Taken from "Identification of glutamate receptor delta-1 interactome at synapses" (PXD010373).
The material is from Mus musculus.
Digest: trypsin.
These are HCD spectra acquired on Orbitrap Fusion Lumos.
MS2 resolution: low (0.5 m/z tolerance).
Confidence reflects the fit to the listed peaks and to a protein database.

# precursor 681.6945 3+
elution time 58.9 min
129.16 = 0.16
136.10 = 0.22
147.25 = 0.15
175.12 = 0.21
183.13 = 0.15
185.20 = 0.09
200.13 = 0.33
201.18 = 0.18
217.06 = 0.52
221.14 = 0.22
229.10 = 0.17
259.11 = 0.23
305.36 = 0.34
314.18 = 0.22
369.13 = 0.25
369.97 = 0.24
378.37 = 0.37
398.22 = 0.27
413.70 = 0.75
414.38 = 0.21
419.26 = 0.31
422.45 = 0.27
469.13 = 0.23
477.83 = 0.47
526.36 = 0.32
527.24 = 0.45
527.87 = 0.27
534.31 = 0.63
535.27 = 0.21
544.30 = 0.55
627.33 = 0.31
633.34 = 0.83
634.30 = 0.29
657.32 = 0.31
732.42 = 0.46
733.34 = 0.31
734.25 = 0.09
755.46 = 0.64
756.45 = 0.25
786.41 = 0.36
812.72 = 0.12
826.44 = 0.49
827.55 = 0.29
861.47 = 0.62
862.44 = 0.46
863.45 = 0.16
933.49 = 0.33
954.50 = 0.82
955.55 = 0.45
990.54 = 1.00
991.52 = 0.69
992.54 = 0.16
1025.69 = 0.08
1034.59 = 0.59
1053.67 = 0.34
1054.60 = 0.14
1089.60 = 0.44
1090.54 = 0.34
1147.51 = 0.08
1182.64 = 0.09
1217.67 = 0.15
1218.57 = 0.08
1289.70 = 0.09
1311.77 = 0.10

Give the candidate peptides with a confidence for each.
RLQQTQAQVEEVVDIMR
How sure: 99%
Also possible: none

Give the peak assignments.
[(990.54, "y8"), (633.34, "y5"), (954.50, "b8"), (413.70, "b7²⁺"), (991.52, "y8 iso1"), (755.46, "b6 or b13²⁺"), (534.31, "y4"), (861.47, "y7"), (826.44, "b7"), (477.83, "b8²⁺"), (732.42, "y6"), (527.24, "b9²⁺"), (955.55, "b8 iso1"), (1089.60, "y9"), (378.37, "b6²⁺"), (1053.67, "b9"), (1090.54, "y9 iso1"), (200.13, "b3²⁺"), (526.36, "b4"), (627.33, "b5"), (419.26, "y3"), (634.30, "y5 iso1"), (827.55, "b7 iso1"), (398.22, "b3"), (314.18, "b5²⁺"), (175.12, "y1"), (535.27, "y4 iso1"), (129.16, "a1"), (1217.67, "y10"), (1054.60, "b9 iso1"), (1311.77, "b11"), (1182.64, "b10"), (1218.57, "y10 iso1")]

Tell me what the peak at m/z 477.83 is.
That's b8²⁺ at m/z 477.83, in other words the first 8 residues (RLQQTQAQ), charge 2+.

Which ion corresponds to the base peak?
At m/z 990.54 the ion is y8, which denotes the last 8 residues (EEVVDIMR), charge 1+.

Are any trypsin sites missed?
1 skipped, after R1.

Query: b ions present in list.
b3, b4, b5, b6, b7, b8, b9, b10 and b11.